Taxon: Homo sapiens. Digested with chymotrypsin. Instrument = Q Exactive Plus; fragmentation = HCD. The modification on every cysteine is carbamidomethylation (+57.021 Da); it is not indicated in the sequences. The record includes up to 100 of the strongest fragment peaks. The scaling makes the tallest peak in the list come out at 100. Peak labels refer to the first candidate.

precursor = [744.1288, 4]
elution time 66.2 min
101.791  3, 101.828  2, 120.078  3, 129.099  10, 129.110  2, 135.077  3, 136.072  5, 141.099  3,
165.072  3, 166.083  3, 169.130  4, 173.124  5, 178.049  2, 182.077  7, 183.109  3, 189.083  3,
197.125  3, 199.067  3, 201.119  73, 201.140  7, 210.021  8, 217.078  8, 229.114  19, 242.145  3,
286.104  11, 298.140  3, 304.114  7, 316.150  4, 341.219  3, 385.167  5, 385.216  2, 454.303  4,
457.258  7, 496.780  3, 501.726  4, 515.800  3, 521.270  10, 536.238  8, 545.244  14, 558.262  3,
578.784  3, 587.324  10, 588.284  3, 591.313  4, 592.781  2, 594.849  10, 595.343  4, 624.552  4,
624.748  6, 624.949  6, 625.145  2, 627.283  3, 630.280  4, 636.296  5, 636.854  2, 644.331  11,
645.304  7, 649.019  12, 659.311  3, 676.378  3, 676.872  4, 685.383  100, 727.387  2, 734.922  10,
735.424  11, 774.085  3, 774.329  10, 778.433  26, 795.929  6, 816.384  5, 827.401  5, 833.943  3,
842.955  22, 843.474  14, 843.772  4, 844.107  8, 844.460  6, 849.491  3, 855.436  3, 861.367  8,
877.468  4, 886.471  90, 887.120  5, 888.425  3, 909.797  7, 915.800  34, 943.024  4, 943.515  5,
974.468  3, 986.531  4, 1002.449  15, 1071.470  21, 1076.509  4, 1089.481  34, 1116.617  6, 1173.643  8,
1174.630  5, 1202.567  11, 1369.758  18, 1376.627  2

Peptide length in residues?
29 residues.

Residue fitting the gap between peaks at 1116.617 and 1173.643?
Observed 57.026, residue mass 57.021, matched to glycine (G).

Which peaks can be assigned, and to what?
521.270 (y5+); 636.296 (y6+ +D); 1116.617 (y10+); 1173.643 (y11+ +G); 587.324 (y11++); 636.854 (y12++ +V); 1369.758 (y13+ +P); 685.383 (y13++); 457.258 (y13+++); 734.922 (y14++ +V); 778.433 (y15++ +S); 842.955 (y16++ +E); 886.471 (y17++ +S); 591.313 (y17+++); 943.024 (y18++ +I); 986.531 (y19++ +S); 843.772 (y25+++); 915.800 (y27+++ +SE); 316.150 (b3+ +DIS); 816.384 (b8+); 1002.449 (b10+ +AD); 501.726 (b10++); 1089.481 (b11+ +S); 545.244 (b11++); 1202.567 (b12+ +I); 645.304 (b13++ +S); 676.378 (y13-H2O++); 676.872 (y13-NH3++); 833.943 (y16-H2O++); 877.468 (y17-H2O++); 298.140 (b3-H2O+); 1071.470 (b11-H2O+); 536.238 (b11-H2O++); 592.781 (b12-H2O++); 286.104 (int(SES-H2O)); 304.114 (int(SES)); 735.424 (y14++ M+1); 844.107 (y25+++ M+1)

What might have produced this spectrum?
DISEGRSAADSISESVPVGPKVRDGPGKY
ID confidence: 0.99

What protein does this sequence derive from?
Ubiquitin carboxyl-terminal hydrolase 5 (USP5, P45974), residues 773 to 801.

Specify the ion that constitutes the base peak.
You are looking at y13++ at m/z 685.383, which corresponds to the last 13 residues (PVGPKVRDGPGKY), charge 2+.

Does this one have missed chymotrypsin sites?
The peptide contains none.

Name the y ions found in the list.
y5, y6, y10, y11, y12, y13, y14, y15, y16, y17, y18, y19, y25 and y27.